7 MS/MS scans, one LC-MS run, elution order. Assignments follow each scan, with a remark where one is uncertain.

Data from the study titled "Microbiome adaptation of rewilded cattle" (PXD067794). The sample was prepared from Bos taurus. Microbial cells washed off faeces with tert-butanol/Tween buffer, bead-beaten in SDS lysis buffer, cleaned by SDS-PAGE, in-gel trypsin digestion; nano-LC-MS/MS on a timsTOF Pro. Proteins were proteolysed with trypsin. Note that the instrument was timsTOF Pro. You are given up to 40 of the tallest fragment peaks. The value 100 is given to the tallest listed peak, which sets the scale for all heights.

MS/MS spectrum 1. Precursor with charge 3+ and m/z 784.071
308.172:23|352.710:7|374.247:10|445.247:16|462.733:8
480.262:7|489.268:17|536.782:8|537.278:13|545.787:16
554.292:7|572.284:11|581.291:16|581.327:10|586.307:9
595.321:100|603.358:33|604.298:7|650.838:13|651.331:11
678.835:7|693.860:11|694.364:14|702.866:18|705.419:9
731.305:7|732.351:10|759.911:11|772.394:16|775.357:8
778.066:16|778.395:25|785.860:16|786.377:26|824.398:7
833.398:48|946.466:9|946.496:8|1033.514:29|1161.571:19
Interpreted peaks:
* 489.268 = y5
* 604.298 = y6 +D
* 732.351 = y7 +Q
* 833.398 = y8 +T
* 946.496 = y9 +L
* 1033.514 = y10 +S
* 1161.571 = y11 +Q
* 581.291 = y11²⁺
* 308.172 = b2 +H[Carbamidomethyl]I
* 603.358 = b5 +PVV
* 352.710 = b6²⁺ +T
* 445.247 = b8²⁺ +QG
* 545.787 = b10²⁺ +SN
* 595.321 = b11²⁺ +V
* 702.866 = b13²⁺ +QS
* 572.284 = y11-H2O²⁺
* 678.835 = y13-H2O²⁺
* 536.782 = b10-H2O²⁺
* 537.278 = b10-NH3²⁺
* 586.307 = b11-H2O²⁺
* 650.838 = b12-NH3²⁺
* 693.860 = b13-H2O²⁺
* 694.364 = b13-NH3²⁺
* 778.066 = p-H2O³⁺
* 778.395 = p-NH3³⁺
Likeliest peptide: H[Carbamidomethyl]IPVVTQGSNVQSLTQDDGVAK, probability 0.35; or [Carbamidomethyl]-HIPVVTQGSNVQSLTQDDGVAK, probability 0.35; or anything else, probability 0.30
The fragments leave the site open.

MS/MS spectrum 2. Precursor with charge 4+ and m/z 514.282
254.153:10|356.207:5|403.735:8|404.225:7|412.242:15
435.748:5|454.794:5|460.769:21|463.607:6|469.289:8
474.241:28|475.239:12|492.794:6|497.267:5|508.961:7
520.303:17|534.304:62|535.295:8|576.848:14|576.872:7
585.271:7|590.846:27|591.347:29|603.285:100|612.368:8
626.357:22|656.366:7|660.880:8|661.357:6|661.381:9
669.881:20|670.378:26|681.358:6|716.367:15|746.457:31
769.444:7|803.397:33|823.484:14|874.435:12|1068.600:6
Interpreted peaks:
* 474.241 = y4
* 603.285 = y5 +Q[Deamidated]
* 716.367 = y6 +I
* 803.397 = y7 +S
* 874.435 = y8 +A
* 823.484 = b7
* 412.242 = b7²⁺
* 460.769 = b8²⁺ +P
* 534.304 = b9²⁺ +F
* 590.846 = b10²⁺ +L
* 626.357 = b11²⁺ +A
* 669.881 = b12²⁺ +S
* 403.735 = b7-NH3²⁺
* 660.880 = b12-H2O²⁺
* 591.347 = b10²⁺ M+1
* 661.381 = b12-H2O²⁺ M+1
* 670.378 = b12²⁺ M+1
Likeliest peptide: KARPQELPFLASIQ[Deamidated]NQGR, probability 0.90
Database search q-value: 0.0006; Protein: Azurocidin (AZU1, A0AAA9RU90); Location: 238-255

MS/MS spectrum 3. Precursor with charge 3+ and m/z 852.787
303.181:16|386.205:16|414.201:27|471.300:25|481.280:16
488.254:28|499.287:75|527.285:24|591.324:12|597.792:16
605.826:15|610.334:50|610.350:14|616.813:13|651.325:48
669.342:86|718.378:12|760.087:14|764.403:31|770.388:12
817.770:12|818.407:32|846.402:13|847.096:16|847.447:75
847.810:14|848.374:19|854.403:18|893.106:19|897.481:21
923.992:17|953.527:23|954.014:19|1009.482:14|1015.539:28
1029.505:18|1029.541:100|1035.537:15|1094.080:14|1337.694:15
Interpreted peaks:
* 303.181 = y2 +QR
* 488.254 = y4 +NA
* 651.325 = y5 +Y
* 764.403 = y6 +L
* 1337.694 = y11
* 669.342 = y11²⁺
* 1029.541 = y18²⁺
* 386.205 = b4
* 499.287 = b5 +L
* 610.334 = b12²⁺
* 847.447 = b16²⁺
* 953.527 = b18²⁺ +VL
* 481.280 = b5-H2O
* 847.096 = p-NH3³⁺
Likeliest peptide: LSGQLPS[Formyl]PSKPVPFTEVLYNAQR, probability 0.20; or LSGQLPSPS[Formyl]KPVPFTEVLYNAQR, probability 0.20; or anything else, probability 0.60
The fragments leave the site open.

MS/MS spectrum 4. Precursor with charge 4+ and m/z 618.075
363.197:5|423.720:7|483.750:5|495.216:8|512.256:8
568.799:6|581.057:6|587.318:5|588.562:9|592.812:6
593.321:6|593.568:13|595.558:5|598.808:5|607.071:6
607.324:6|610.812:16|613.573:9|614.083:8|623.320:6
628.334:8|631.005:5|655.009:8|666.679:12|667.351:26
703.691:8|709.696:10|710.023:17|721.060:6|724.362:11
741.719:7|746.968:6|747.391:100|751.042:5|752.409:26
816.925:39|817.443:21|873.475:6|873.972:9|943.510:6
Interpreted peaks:
* 423.720 = y6²⁺
* 610.812 = y9²⁺ +NIF
* 667.351 = y10²⁺ +I
* 752.409 = y12²⁺ +GI
* 816.925 = y13²⁺ +E
* 873.475 = y14²⁺ +L
* 628.334 = y15³⁺ +H
* 666.679 = y16³⁺ +D
* 709.696 = y17³⁺ +E
* 747.391 = y18³⁺ +L
* 592.812 = y19⁴⁺ +K
* 724.362 = b6
* 483.750 = b8²⁺ +LE
* 512.256 = b9²⁺ +G
* 568.799 = b10²⁺ +I
* 703.691 = b17³⁺
* 613.573 = p-H2O⁴⁺
* 495.216 = internal-LEDH
* 873.972 = y14²⁺ M+1
Likeliest peptide: TKLEDHLEGIINIFH[Carbamidomethyl]QYSVR, probability 0.65; or anything else, probability 0.35

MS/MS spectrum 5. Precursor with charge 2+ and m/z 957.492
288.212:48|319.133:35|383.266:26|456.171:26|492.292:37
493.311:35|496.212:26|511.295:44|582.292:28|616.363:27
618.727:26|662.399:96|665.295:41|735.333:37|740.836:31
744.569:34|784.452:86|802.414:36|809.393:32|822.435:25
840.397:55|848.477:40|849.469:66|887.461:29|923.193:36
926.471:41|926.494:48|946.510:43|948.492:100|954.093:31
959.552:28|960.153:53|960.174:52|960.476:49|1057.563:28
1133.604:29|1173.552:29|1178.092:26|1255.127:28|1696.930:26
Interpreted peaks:
* 492.292 = y4
* 662.399 = y6 +IG
* 848.477 = y7 +W
* 1133.604 = y10 +GQ[Deamidated]V
* 948.492 = p-H2O²⁺
Likeliest peptide: LSTTTNYGQ[Deamidated]VWIGGFIR, probability 0.70; or anything else, probability 0.30

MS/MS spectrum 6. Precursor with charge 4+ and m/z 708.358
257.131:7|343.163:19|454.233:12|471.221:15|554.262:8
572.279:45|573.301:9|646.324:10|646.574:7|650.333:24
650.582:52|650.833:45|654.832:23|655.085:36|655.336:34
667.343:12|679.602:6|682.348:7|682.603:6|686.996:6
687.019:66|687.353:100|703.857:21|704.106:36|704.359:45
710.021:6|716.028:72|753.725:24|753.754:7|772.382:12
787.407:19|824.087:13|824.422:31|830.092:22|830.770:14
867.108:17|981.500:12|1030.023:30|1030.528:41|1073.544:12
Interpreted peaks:
* 981.500 = y15²⁺
* 1030.023 = y16²⁺ +P
* 687.019 = y16³⁺
* 1073.544 = y17²⁺ +S
* 716.028 = y17³⁺
* 753.725 = y18³⁺ +L
* 787.407 = y19³⁺ +T
* 830.092 = y20³⁺ +Q
* 654.832 = y21⁴⁺ +Q
* 679.602 = y22⁴⁺ +V
* 343.163 = b3 +DVQ
* 471.221 = b4 +Q
* 772.382 = b7 +TLS
* 554.262 = b5-H2O
* 667.343 = b6-H2O
* 703.857 = p-H2O⁴⁺
* 704.106 = p-NH3⁴⁺
* 572.279 = internal-IQQW[Oxidation]
* 655.085 = y21⁴⁺ M+1
* 655.336 = y21⁴⁺ M+2
* 687.353 = y16³⁺ M+1
* 704.359 = p-NH3⁴⁺ M+1
* 1030.528 = y16²⁺ M+1
Likeliest peptide: DVQQTLSPGDELYKIIQQW[Oxidation]PHYR, probability 0.30; or anything else, probability 0.70

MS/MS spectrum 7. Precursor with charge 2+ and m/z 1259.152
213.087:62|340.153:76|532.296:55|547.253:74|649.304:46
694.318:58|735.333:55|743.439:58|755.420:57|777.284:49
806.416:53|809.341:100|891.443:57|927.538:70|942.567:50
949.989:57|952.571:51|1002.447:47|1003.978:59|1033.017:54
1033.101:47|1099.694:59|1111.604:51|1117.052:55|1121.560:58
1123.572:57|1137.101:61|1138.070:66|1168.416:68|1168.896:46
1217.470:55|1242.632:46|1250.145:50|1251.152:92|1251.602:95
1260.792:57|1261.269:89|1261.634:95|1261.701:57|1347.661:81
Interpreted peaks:
* 743.439 = y6
* 547.253 = b5
* 694.318 = b6 +F
* 809.341 = b7 +D
* 1347.661 = b12
* 1002.447 = b9-NH3
* 1250.145 = p-H2O²⁺
Likeliest peptide: VFENGFDPLSLQNDVVVLQ[Deamidated]LNR, probability 0.25; or VFENGFDPLSLQNDVVVLQLN[Deamidated]R, probability 0.10; or anything else, probability 0.65
The fragments leave the site open.